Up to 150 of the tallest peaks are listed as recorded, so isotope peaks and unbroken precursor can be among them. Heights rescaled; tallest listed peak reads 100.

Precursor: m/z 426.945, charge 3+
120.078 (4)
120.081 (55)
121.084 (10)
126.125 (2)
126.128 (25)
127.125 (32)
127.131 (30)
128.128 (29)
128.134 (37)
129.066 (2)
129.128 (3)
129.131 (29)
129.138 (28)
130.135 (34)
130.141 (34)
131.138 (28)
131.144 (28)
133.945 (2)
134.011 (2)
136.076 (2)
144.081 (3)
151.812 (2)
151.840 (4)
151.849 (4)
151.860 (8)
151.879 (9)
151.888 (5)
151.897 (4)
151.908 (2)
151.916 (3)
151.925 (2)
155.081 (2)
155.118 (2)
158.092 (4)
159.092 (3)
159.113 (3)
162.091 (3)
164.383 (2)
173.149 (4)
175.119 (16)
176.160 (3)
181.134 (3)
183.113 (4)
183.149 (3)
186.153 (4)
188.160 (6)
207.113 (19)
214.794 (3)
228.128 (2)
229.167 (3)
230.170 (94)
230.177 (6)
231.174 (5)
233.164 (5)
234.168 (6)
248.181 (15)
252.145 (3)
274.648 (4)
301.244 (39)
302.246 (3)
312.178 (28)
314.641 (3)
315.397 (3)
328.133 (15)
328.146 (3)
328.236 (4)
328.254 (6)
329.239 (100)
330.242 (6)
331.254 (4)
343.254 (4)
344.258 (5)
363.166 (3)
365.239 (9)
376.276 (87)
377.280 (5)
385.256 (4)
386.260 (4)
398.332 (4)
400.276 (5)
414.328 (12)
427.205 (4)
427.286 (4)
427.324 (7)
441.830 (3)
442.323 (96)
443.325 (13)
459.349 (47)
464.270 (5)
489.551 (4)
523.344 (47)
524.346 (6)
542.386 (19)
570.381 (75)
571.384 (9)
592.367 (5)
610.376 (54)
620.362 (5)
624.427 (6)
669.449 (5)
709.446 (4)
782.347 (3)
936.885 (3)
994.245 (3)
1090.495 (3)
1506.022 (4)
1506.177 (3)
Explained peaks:
  120.081 immonium F
  121.084 immonium F M+1
  126.125 reporter ion
  126.128 reporter ion
  127.125 reporter ion
  127.131 reporter ion
  128.128 reporter ion
  128.134 reporter ion
  129.128 reporter ion
  129.131 reporter ion
  129.138 reporter ion
  130.135 reporter ion
  130.141 reporter ion
  131.138 reporter ion
  131.144 reporter ion
  230.170 intact tag
  231.174 intact tag M+1
  301.244 a1
  302.246 a1 M+1
  329.239 b1
  330.242 b1 M+1
  376.276 y1
  377.280 y1 M+1
  414.328 a2
  442.323 b2
  443.325 b2 M+1
  523.344 y2
  524.346 y2 M+1
  542.386 a3
  570.381 b3
  571.384 b3 M+1
  592.367 y3-H2O
  610.376 y3
  669.449 b4
  709.446 y4
Rank 1: [+229.1629]-VLQVSFK[+229.1629]
Est. probability: 98%
Chemical formula: C55[13C]8H105N11[15N]2O14
Calculated mass: 1277.8113 Da
Cleavages seen: 6 of 6
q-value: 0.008
Order not shown by the fragments: none

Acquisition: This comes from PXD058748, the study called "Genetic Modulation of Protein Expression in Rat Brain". Sample species: Rattus norvegicus. Experimental condition: material: whole brain. Digestion was done with trypsin. Spectra were acquired by HCD fragmentation; the instrument was Orbitrap Fusion.